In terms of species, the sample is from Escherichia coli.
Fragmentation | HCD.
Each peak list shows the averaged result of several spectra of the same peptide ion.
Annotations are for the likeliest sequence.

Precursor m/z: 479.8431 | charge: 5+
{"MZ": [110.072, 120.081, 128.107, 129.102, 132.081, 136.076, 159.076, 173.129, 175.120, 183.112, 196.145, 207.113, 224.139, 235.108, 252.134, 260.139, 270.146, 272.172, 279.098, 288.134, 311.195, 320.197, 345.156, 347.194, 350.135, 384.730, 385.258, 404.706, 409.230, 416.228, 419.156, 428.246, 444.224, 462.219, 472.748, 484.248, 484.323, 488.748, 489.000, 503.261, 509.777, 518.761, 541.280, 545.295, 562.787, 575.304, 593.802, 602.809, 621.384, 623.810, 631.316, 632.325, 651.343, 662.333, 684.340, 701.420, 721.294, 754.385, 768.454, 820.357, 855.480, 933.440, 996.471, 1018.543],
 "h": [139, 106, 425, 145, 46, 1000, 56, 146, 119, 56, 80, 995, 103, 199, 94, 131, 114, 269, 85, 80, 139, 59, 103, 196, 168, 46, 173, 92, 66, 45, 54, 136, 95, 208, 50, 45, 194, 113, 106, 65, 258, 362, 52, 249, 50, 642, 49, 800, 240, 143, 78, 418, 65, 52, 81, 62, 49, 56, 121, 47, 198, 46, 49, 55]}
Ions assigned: 175.12 (y(1)+ +R); 272.17 (y(2)+ +P); 409.23 (y(3)+ +H); 996.47 (y(8)+); 562.79 (y(9)++ +K); 631.32 (y(10)++ +H); 754.39 (y(12)++ +FV); 503.26 (y(12)+++); 288.13 (b(2)+ +TW); 345.16 (b(3)+ +G); 444.22 (b(4)+ +V); 541.28 (b(5)+ +P); 260.14 (a(2)+); 416.23 (a(4)+); 110.07 (immonium H); 120.08 (immonium F)
Leading candidate: TWGVPM(+15.99)SLFVHKDTEELHPR (0.90)
Formula: C108H163N29O31S
Intensity explained: 14%
Bond coverage: 11 of 19
Source protein: Isoleucine--tRNA ligase (ileS, P00956)
Residues: 469-488
Protein's organism: Escherichia coli
Stretches of unproven order: T1-W2, M6-L8, F9-V10, D13-L17